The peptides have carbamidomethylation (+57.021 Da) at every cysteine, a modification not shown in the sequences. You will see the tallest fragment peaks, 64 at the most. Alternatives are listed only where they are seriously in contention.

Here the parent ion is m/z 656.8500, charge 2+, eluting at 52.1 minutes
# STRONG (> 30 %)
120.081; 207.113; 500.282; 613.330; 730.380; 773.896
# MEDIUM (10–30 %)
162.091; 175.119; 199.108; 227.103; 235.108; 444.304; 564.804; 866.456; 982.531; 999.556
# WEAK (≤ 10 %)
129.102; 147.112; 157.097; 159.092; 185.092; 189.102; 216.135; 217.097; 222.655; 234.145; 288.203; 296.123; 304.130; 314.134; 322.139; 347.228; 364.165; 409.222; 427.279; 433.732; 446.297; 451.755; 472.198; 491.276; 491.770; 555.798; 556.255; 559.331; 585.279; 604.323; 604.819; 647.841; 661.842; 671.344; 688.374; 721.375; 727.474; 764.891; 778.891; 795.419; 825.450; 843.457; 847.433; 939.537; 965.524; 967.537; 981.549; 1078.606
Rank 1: SPEPTLEDIRR (firm)
Modifications: none; Intensity explained: 44%; Protein match: dCTP pyrophosphatase 1 (DCTPP1, Q9H773); Order taken from the database: T5-L6, I9-R10
Explained peaks: 175.12 [y1 +R]; 444.30 [y3 +IR]; 559.33 [y4 +D]; 688.37 [y5 +E]; 451.76 [y7²⁺ +TL]; 999.56 [y8 +P]; 500.28 [y8²⁺]; 564.80 [y9²⁺ +E]; 613.33 [y10²⁺ +P]; 185.09 [b2 +SP]; 314.13 [b3 +E]; 427.28 [y3-NH3]; 671.34 [y5-NH3]; 981.55 [y8-H2O]; 982.53 [y8-NH3]; 491.28 [y8-H2O²⁺]; 491.77 [y8-NH3²⁺]; 555.80 [y9-H2O²⁺]; 604.32 [y10-H2O²⁺]; 604.82 [y10-NH3²⁺]; 296.12 [b3-H2O]; 157.10 [a2]; 647.84 [precursor-H2O²⁺]; 199.11 [int(PT)]; 227.10 [int(PE)]

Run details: Species: Homo sapiens. The spectra were recorded with HCD fragmentation.